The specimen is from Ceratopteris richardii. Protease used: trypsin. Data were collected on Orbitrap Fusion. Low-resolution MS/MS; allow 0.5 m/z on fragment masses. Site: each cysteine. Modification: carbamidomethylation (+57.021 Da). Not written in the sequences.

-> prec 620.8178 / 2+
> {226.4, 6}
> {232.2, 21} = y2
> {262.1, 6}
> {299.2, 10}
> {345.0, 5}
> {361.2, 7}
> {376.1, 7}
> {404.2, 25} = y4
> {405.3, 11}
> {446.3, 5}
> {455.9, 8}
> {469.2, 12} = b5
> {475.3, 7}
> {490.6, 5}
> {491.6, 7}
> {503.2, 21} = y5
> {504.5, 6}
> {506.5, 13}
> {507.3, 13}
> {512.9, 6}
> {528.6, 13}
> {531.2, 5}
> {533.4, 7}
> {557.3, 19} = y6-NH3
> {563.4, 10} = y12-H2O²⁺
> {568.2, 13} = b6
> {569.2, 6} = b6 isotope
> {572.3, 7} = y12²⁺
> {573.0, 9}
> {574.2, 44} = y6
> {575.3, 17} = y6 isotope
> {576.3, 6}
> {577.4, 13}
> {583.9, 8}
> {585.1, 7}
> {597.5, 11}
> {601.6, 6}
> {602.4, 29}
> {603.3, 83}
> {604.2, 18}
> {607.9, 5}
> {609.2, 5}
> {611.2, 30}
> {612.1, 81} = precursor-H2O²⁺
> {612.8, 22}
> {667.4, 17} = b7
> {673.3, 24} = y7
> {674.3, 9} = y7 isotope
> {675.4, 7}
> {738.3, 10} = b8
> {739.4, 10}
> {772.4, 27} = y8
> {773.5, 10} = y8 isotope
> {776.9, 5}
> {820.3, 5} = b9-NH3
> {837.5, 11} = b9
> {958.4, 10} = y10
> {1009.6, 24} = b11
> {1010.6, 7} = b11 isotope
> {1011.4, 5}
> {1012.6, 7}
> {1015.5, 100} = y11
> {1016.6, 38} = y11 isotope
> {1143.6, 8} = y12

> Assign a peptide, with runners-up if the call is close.
PQGGEVVAVGDGR
Match probability: 99%
Lower-ranked matches: none found

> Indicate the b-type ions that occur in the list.
b5, b6, b7, b8, b9 and b11.

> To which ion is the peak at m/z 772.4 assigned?
m/z 772.4 is due to y8, that is, the last 8 residues (VVAVGDGR), charge 1+.

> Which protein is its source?
20 kDa chaperonin, chloroplastic (KP509_13G021600, A0A8T2TDX6), residues 88 to 100.